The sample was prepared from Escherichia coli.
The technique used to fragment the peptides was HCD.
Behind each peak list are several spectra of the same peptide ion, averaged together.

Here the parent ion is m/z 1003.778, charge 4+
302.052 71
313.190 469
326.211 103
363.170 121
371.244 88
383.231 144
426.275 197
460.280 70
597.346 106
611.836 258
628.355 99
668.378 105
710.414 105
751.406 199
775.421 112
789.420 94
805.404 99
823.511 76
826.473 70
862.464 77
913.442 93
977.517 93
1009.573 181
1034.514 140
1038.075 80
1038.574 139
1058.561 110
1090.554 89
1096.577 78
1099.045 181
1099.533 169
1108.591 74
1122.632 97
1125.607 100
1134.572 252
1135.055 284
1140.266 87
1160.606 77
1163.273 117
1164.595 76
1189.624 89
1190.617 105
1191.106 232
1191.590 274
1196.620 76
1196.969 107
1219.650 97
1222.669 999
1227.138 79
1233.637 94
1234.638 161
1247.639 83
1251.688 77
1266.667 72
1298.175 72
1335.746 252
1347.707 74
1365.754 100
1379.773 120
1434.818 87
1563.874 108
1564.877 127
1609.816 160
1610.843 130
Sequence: LAQLVAMLAQFEQHIEDDSPLVEVLPSVYNKYPVR (0.90)
Elemental formula: C183H287N45O54S; Monoisotopic mass: 4011.0816 Da; Organism: Escherichia coli
Matched peaks: 371.24: y3+, 1038.57: y8+, 1125.61: y9+, 1222.67: y10+, 611.84: y10++, 1335.75: y11+, 668.38: y11++, 1434.82: y12+, 1563.87: y13+, 1038.08: y18++, 1034.51: y26+++, 1163.27: y30+++, 313.19: b3+, 426.28: b4+, 1108.59: y9-NH3+, 1609.82: b29-H2O++, 1564.88: y13+ M+1